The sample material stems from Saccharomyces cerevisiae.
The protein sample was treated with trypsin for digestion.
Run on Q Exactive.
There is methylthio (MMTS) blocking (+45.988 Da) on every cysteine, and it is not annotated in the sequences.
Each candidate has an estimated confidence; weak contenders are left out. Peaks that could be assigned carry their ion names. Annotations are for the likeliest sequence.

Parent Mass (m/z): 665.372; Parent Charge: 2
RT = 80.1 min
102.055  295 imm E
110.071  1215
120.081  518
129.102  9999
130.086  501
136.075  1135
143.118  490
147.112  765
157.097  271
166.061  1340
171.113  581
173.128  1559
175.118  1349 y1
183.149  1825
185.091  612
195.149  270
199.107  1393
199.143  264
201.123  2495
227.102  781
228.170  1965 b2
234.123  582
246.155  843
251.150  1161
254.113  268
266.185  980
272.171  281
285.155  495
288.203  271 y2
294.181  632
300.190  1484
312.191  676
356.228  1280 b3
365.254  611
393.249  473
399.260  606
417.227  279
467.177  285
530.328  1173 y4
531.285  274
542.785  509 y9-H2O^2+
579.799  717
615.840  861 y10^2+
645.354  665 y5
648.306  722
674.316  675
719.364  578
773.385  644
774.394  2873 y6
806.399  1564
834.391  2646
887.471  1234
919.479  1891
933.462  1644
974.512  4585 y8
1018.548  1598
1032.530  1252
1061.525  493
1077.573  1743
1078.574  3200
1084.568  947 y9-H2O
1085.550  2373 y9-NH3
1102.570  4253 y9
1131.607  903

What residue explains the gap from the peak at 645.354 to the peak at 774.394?
Measured gap 129.040 versus residue mass 129.043: a match to glutamate (E).

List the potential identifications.
1. VKQSIEDELIR | very high, 99%

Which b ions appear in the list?
b2 and b3.

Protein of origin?
Sphingosine-1-phosphate lyase (DPL1, Q05567), residues 117 to 127.

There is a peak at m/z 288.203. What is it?
m/z 288.203 is y2: the last 2 residues (IR), charge 1+.